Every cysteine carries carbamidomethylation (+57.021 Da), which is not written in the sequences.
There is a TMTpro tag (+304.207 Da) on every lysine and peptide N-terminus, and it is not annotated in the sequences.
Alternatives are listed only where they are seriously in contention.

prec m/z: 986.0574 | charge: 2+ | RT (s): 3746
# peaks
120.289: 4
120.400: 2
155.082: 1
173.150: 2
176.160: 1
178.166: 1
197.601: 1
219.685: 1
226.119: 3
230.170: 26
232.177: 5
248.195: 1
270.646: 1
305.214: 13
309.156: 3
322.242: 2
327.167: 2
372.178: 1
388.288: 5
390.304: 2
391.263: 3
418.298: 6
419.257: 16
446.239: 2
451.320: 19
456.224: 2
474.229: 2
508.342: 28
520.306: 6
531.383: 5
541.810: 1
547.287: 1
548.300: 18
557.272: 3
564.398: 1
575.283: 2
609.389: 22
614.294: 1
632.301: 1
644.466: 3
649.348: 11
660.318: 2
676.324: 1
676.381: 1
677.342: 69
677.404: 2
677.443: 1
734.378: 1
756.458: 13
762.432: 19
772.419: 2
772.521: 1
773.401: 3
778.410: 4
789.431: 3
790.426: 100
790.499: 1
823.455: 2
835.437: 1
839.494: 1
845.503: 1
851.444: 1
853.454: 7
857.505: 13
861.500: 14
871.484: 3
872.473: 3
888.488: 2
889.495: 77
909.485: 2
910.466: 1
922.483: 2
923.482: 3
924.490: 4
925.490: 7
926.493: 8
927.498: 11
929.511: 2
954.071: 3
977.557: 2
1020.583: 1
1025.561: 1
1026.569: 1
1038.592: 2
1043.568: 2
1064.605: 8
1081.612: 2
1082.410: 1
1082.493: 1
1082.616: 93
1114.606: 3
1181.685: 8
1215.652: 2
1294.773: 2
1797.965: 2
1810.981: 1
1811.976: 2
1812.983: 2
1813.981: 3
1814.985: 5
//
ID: NEELVPGATFTGK
Confidence: firm
PTMs: only the fixed ones
Theoretical neutral mass: 1970.0970 Da
Matched intensity: 76%
Bonds covered: 11 of 12
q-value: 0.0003
Observed mass: 1970.100 Da
Order taken from the database: P6-G7
Ions assigned:
  155.08 int(PG)
  226.12 int(PGA)
  305.21 tag ion
  327.17 int(PGAT)
  372.18 int(EEL)
  391.26 a1
  419.26 b1
  451.32 y1
  508.34 y2
  520.31 a2
  541.81 y8(2+)
  548.30 b2
  575.28 int(PGATFT)
  609.39 y3
  649.35 a3
  660.32 b3-NH3
  677.34 b3
  756.46 y4
  762.43 a4
  772.42 b4-H2O
  773.40 b4-NH3
  790.43 b4
  839.49 y5-H2O
  857.51 y5
  861.50 a5
  871.48 b5-H2O
  872.47 b5-NH3
  889.50 b5
  1025.56 b7-H2O
  1026.57 b7-H2O isotope
  1043.57 b7
  1064.61 y8-H2O
  1082.62 y8
  1114.61 b8
  1181.69 y9
  1215.65 b9
  1294.77 y10

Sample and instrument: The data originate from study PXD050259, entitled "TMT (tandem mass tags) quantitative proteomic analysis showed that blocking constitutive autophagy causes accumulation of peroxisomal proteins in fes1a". Sample organism: Arabidopsis thaliana. Conditions of this sample: material: seedlings; medium: MS solid medium. Enzyme: trypsin. The measurements used Q Exactive HF as the mass spectrometer and HCD for fragmentation.